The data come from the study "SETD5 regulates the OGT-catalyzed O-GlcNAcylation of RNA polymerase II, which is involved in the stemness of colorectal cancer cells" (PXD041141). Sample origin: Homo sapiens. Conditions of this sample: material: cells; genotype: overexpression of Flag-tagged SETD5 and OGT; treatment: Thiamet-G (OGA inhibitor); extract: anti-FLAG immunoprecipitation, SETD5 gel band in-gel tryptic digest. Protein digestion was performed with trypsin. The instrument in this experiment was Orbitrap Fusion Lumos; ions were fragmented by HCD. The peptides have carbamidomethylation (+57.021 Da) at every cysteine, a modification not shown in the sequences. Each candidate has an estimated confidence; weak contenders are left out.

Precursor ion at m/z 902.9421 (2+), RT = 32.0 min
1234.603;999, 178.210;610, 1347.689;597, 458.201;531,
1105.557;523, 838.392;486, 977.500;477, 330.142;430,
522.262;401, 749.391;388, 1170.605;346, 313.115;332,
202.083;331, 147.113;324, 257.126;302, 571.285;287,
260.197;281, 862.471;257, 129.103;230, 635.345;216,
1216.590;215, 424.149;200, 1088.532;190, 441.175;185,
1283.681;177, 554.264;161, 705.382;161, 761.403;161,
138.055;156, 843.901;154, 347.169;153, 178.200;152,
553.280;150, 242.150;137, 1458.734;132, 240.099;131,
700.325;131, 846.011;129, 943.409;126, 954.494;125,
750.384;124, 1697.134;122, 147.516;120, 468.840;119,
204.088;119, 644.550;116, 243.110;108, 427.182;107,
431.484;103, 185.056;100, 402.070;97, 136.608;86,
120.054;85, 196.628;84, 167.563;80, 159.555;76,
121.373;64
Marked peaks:
y1-H2O: 129.103
y1: 147.113
b2-NH3: 185.056
b2: 202.083
QL internal: 242.150
NQ internal: 243.110
QQ internal: 257.126
y2: 260.197
b3-NH3: 313.115
b3: 330.142
b4-NH3: 441.175
b4: 458.201
y4: 522.262
y9²⁺: 553.280
b5-NH3: 554.264
b5: 571.285
y5: 635.345
b6: 700.325
y6: 749.391
y7: 862.471
b8: 943.409
y8: 977.500
y9-NH3: 1088.532
y9: 1105.557
y10-CH4SO: 1170.605
y10-H2O: 1216.590
y10: 1234.603
y11-CH4SO: 1283.681
y11: 1347.689
Ranking: {"SNQQLEQDLNIM[+15.9949]DIK": "very high, 99%"}
Modifications: oxidation on M12
Calculated mass: 1803.8673 Da
Bond coverage: 12 of 14
Protein's organism: Homo sapiens